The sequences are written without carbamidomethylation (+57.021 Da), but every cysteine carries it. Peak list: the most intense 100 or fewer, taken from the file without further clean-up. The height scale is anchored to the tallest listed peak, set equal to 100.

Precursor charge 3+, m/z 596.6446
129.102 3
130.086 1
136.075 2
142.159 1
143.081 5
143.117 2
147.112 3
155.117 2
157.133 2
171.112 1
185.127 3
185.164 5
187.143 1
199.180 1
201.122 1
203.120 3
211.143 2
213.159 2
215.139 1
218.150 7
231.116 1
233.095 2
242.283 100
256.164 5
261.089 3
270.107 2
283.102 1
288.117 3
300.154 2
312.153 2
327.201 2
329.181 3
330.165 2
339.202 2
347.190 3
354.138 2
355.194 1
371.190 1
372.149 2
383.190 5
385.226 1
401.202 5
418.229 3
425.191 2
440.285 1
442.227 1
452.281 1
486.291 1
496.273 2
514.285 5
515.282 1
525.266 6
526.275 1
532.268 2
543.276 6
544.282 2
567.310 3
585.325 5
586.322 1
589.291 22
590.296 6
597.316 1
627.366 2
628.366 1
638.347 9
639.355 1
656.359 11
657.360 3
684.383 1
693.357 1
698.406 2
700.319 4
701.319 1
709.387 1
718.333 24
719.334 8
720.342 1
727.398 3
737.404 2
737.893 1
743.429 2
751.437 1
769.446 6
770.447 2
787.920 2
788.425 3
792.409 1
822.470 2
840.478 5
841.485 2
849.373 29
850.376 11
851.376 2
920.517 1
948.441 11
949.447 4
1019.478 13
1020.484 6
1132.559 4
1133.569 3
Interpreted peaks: y1 = 147.112; y2 = 218.150; y3 = 347.190; y4 = 418.229; y5 = 532.268; y6 = 589.291; y7 = 718.333; y8 = 849.373; y8(2+) = 425.191; y9 = 948.441; y10 = 1019.478; y11 = 1132.559; b2 = 143.081; b3 = 256.164; b4 = 327.201; b5 = 442.227; b6 = 543.276; b7 = 656.359; b8 = 769.446; b9 = 840.478; y1-18 = 129.102; y1-17 = 130.086; y2-17 = 201.122; y3-18 = 329.181; y3-17 = 330.165; y4-17 = 401.202; y7-18 = 700.319; b6-18 = 525.266; b7-18 = 638.347; b8-18 = 751.437; b9-18 = 822.470; a6 = 515.282; a7 = 628.366; internal AV-28 = 143.117; internal AI-28 = 157.133; internal AV = 171.112; internal AI = 185.127; internal TI-28 = 187.143; internal VM-28 = 203.120; internal TI = 215.139; internal VM = 231.116; internal ME-28 = 233.095; internal ME = 261.089; internal ADT-18 = 270.107; internal ADT = 288.117; internal IAD = 300.154; internal AIAD = 371.190; internal EGNA = 372.149; b6 iso1 = 544.282; y6 iso1 = 590.296; b7-18 iso1 = 639.355; b7 iso1 = 657.360; y7-18 iso1 = 701.319; y7 iso1 = 719.334; y7 iso2 = 720.342; b8 iso1 = 770.447; b9 iso1 = 841.485; y8 iso1 = 850.376; y8 iso2 = 851.376; y9 iso1 = 949.447; y10 iso1 = 1020.484; y11 iso1 = 1133.569
What it could be:
1) AAIADTIIAVMEGNAEAK | confident
PTMs: none | Elemental formula: C76H130N20O27S | Precursor mass error: -0.9 ppm | Bonds covered: 16 of 17 | Source protein: Coatomer subunit gamma (A0A7M7PXV6) | Position in protein: 412-429 | Taxon: Nasonia vitripennis | Order not fixed by the main ion series: none

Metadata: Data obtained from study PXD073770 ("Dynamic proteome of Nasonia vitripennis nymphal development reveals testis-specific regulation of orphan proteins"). Material from Nasonia vitripennis was analysed. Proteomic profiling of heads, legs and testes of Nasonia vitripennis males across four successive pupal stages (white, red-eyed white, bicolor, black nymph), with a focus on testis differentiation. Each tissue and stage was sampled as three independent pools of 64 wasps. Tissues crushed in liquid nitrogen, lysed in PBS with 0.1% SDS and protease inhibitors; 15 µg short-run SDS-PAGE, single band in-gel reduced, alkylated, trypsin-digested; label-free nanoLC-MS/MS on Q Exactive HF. The protease here was trypsin. The spectra were recorded on Q Exactive HF.